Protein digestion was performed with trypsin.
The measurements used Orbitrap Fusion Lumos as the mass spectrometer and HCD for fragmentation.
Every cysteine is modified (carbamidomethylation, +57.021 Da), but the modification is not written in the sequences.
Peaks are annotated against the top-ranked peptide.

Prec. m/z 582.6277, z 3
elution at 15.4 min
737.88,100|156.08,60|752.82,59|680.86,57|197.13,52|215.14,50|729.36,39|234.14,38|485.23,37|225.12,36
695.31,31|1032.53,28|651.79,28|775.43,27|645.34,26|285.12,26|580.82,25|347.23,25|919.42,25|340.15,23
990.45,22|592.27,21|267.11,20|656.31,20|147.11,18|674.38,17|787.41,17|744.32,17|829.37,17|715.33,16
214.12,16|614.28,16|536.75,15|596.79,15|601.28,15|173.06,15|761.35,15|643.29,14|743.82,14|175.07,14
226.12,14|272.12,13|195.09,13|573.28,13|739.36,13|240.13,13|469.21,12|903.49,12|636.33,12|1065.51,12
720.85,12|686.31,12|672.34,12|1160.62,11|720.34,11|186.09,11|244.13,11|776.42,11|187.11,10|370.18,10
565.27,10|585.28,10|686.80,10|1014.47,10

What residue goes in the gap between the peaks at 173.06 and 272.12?
The two peaks differ by 99.06; this matches valine (V), residue mass 99.07.

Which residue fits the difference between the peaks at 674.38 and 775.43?
The residue mass of threonine (T) is 101.05, which matches the gap of 101.05.

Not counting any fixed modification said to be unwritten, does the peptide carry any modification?
None to report.

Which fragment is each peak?
147.11: y1 +K; 234.14: y2 +S; 347.23: y3 +L; 674.38: y6 +NNV; 775.43: y7 +T; 903.49: y8 +Q; 1032.53: y9 +E; 1160.62: y10 +K; 580.82: y10^2+; 645.34: y11^2+ +E; 680.86: y12^2+ +A; 737.88: y13^2+ +N; 787.41: y14^2+ +V; 173.06: b2 +GD; 272.12: b3 +V; 536.75: b10^2+; 215.14: y4-17^2+; 636.33: y11-18^2+; 672.34: y12-17^2+; 729.36: y13-17^2+; 244.13: a3; 186.09: internal NA; 214.12: internal VN

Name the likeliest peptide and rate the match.
GDVNAEKEQTNNVLSK, probability 99%
Probably mixed in: ELDSTEDKNTESIEH [z=3] - 156.08: y1; 285.12: y2; 485.23: y4; 614.28: y5; 715.33: y6; 829.37: y7